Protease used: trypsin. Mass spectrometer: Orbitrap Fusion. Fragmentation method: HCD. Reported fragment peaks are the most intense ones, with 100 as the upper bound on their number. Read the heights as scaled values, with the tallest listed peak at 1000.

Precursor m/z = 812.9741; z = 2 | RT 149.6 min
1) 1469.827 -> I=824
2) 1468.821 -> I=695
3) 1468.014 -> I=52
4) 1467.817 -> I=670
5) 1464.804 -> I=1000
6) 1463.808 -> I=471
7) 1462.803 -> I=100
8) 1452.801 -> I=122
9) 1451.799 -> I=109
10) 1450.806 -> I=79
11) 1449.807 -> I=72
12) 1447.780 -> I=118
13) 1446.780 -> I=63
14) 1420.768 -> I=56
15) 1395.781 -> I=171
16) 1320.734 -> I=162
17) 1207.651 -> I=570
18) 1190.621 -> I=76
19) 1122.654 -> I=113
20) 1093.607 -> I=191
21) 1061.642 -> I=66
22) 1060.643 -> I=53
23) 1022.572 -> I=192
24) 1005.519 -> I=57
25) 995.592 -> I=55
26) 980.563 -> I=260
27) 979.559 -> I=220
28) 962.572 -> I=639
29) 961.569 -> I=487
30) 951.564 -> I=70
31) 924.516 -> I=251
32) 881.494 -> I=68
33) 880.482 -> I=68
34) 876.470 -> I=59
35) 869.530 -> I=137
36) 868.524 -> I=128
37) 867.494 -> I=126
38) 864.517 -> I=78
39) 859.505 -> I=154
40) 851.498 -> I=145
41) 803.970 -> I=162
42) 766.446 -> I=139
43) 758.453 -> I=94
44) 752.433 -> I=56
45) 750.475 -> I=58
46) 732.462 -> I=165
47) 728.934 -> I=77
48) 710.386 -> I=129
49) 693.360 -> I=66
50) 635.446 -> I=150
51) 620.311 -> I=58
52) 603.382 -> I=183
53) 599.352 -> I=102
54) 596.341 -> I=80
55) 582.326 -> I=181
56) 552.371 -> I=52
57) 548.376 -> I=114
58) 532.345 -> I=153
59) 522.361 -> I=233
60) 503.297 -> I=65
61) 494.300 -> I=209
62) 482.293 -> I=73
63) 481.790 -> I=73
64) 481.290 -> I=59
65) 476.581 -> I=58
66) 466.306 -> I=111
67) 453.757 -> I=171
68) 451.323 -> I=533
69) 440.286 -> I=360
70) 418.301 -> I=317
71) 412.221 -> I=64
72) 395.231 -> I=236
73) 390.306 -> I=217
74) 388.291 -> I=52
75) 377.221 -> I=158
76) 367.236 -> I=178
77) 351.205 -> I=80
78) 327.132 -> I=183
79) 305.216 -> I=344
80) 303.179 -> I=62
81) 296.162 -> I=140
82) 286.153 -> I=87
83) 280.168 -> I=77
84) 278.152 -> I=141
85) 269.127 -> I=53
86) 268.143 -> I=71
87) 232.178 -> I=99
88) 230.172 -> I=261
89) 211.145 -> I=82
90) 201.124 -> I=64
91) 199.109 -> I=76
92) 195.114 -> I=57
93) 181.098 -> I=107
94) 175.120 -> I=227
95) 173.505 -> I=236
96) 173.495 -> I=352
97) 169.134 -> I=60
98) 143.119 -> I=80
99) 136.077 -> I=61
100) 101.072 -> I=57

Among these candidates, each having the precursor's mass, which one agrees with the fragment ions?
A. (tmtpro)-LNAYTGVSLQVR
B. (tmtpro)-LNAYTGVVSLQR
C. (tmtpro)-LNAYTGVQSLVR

Option B.

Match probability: 99%
Labelled peaks:
175.120	y(1)
303.179	y(2)
503.297	y(4)
758.453	y(7)
859.505	y(8)
1022.572	y(9)
1093.607	y(10)
1207.651	y(11)
418.301	b(1)
532.345	b(2)
603.382	b(3)
766.446	b(4)
867.494	b(5)
924.516	b(6)
1122.654	b(8)
286.153	y(2)-NH3
1190.621	y(11)-NH3
390.306	a(1)
803.970	precursor-H2O 2+
101.072	Imm-Q
136.077	Imm-Y
305.216	tag ion